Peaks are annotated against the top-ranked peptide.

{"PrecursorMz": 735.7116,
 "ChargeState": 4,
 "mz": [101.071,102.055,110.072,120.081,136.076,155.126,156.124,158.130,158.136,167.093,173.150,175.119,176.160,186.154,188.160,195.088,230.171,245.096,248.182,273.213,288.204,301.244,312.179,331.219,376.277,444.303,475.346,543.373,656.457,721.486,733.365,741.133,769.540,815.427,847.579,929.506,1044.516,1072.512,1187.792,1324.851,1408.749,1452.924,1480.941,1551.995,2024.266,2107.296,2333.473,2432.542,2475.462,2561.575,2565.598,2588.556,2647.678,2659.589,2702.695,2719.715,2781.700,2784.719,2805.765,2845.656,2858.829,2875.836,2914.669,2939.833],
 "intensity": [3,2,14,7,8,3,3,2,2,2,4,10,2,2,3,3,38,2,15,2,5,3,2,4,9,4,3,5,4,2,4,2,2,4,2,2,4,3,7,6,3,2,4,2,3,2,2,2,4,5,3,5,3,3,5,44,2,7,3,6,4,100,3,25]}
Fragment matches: 376.277 -> y1 +K[TMT6plex]; 847.579 -> y3 +NK[TMT6plex]; 1187.792 -> y7; 1324.851 -> y8 +H; 1480.941 -> y10 +GV; 2024.266 -> y13 +GK[TMT6plex]E; 331.219 -> b1 +[TMT6plex]-T; 444.303 -> b2 +L; 543.373 -> b3 +V; 656.457 -> b4 +L; 769.540 -> b5 +L; 2107.296 -> y14-CH4SO; 2333.473 -> y16-CH4SO; 2432.542 -> y17-CH4SO; 1452.924 -> b10-CH4SO; 1551.995 -> b11-CH4SO; 2939.833 -> p; 102.055 -> immonium E; 110.072 -> immonium H; 230.171 -> tag ion
ID: [TMT6plex]-TLVLLM[Oxidation]GK[TMT6plex]EGVHGGLINK[TMT6plex]K[TMT6plex] - 0.90
Modified residues: a TMT 6/10/11-plex tag on the N-terminus, oxidation on M6, a TMT 6/10/11-plex tag on K8, a TMT 6/10/11-plex tag on K18 and a TMT 6/10/11-plex tag on K19 | Elemental formula: C122[13C]16H239N29[15N]4O33S | Mass error: -0.1 ppm | Explained intensity: 31% | Bonds covered: 11 of 18 | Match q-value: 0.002 | Protein: Profilin-1 (PFN1, P07737) | Organism: Homo sapiens | Neutral mass: 2938.817 Da

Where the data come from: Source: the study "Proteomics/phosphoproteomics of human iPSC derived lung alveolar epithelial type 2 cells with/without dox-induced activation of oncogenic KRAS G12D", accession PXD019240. Derived from Homo sapiens. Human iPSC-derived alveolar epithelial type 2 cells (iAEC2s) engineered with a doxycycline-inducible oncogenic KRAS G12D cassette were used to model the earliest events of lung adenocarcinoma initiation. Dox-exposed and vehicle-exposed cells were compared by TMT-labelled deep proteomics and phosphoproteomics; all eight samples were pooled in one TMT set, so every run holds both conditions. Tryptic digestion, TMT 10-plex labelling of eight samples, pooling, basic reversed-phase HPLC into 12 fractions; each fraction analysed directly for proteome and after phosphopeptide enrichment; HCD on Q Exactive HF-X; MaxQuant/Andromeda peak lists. Experimental condition: strain: iPSC line with NKX2-1 GFP and SFTPC tdTomato reporters; material: iPSC-derived alveolar epithelial type 2 cells; genotype: doxycycline-inducible KRAS G12D in AAVS1; extract: whole proteome; tmt mix: doxycycline vs vehicle. Cleavage enzyme: trypsin. What were the spectra measured on? Q Exactive HF-X. Note that fragments of known charge are reported as if singly charged.